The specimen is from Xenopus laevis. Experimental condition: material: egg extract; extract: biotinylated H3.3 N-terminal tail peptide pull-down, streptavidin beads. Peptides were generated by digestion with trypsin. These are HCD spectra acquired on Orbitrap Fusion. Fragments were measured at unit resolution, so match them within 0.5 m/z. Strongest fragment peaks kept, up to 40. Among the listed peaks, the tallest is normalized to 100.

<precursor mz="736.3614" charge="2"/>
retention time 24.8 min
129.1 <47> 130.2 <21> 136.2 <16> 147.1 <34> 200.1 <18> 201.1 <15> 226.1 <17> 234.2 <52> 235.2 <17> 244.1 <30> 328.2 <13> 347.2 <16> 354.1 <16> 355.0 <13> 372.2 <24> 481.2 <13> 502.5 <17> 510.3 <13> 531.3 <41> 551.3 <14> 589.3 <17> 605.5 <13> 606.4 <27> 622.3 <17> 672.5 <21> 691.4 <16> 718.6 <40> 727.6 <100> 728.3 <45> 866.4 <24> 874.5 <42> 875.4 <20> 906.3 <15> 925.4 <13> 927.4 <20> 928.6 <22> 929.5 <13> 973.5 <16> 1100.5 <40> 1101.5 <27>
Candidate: QDQPHTSFPSLSK (99%)
Calculated mass: 1470.7103 Da | Explained intensity: 60% | Bond coverage: 9 of 12 | Protein: Late histone H2B.2.2 (XB5731801.S, A0A1L8ENU1) | Species: Xenopus laevis | Observed mass: 1470.708 Da | Stretches of unproven order: T6-F8, P9-S10
Labelled peaks:
y1+	147.1
y2+	234.2
y3+	347.2
y5+	531.3
y8+	866.4
y9++	502.5
y10+	1100.5
y12++	672.5
b2+	244.1
b3+	372.2
b5+	606.4
y1-H2O+	129.1
b2-H2O+	226.1
b3-H2O+	354.1
b5-NH3+	589.3
parent-H2O++	727.6
parent-NH3++	728.3
y10+ M+1	1101.5